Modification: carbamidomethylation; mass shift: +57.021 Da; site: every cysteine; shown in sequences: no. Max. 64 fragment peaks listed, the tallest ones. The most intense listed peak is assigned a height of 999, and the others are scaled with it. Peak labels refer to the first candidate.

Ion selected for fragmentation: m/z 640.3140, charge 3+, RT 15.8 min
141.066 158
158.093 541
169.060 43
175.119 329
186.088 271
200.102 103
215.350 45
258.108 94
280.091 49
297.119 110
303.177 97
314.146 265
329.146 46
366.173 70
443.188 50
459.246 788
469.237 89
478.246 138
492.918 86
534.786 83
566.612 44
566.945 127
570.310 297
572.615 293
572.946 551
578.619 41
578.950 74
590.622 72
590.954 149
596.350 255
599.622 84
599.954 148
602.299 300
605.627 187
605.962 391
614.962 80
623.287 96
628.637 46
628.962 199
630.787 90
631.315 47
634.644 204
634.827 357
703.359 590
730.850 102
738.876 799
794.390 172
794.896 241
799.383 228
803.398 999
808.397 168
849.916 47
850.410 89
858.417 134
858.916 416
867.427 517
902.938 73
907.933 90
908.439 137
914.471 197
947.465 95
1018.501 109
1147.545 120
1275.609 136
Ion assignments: y1+ +R at 175.119; y3+ +HF at 459.246; y7+ at 799.383; y8++ +R at 478.246; y9++ +I at 534.786; y10++ +A at 570.310; y11++ +E at 634.827; y12++ +H at 703.359; y13++ +A at 738.876; y14++ +E at 803.398; y15++ +Q at 867.427; y15+++ at 578.619; y16++ +A at 902.938; y16+++ at 602.299; b2+ +NA at 186.088; b3+ +Q at 314.146; b4+ +E at 443.188; b14++ at 730.850; y8-H2O++ at 469.237; y14-H2O++ at 794.390; y15-H2O++ at 858.417; y15-NH3++ at 858.916; b2-NH3+ at 169.060; b3-NH3+ at 297.119; a2+ at 158.093; p-NH3+++ at 634.644; internal-AQ at 200.102; internal-QE at 258.108; internal-AQE at 329.146; y15+++ isotope at 578.950; y14-H2O++ isotope at 794.896
Likeliest peptide: NAQEAHEAIRPAGDHFR
P(correct): 99%
Modifications: none | Calculated monoisotopic mass: 1917.9194 Da | Explained intensity: 65% | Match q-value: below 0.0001 | From protein: DNA topoisomerase 1 (topA, Q0RBI4) | Residues: 426-442 | Protein's organism: Frankia alni | Order taken from the database: P11-D14, H15-F16

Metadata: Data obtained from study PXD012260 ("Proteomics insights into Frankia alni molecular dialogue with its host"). In terms of species, the sample is from Frankia alni ACN14a. Sample conditions: strain: ACN14a. The protease here was trypsin. The data come from Q Exactive.